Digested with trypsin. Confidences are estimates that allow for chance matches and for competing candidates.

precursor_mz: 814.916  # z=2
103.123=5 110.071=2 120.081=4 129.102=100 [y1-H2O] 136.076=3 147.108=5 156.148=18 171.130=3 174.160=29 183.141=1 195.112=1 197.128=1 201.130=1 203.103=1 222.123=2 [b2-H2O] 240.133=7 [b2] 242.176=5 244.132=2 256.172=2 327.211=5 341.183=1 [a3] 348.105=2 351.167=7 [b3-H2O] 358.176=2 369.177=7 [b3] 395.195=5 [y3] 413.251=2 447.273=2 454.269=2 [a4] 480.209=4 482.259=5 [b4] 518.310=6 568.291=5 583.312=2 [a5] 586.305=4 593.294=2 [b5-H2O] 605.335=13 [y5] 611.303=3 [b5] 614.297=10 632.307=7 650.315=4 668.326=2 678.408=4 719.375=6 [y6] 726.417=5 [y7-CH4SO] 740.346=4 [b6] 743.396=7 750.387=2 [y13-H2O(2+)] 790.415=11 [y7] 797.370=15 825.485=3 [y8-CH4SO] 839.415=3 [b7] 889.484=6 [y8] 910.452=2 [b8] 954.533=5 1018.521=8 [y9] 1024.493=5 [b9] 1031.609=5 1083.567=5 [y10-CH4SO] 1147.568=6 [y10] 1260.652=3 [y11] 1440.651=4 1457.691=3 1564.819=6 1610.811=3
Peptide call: (-17.03)-QKELEEVANPIM(+15.99)TK (confidence 0.99)
Mods: cyclisation to pyroglutamate on the N-terminus and oxidation on M12; Monoisotopic mass: 1627.8127 Da; Cleavages seen: 9 of 13; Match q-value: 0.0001; Neutral mass: 1627.817 Da; Order not fixed by the main ion series: Q1-K2, P10-I11, M12-K14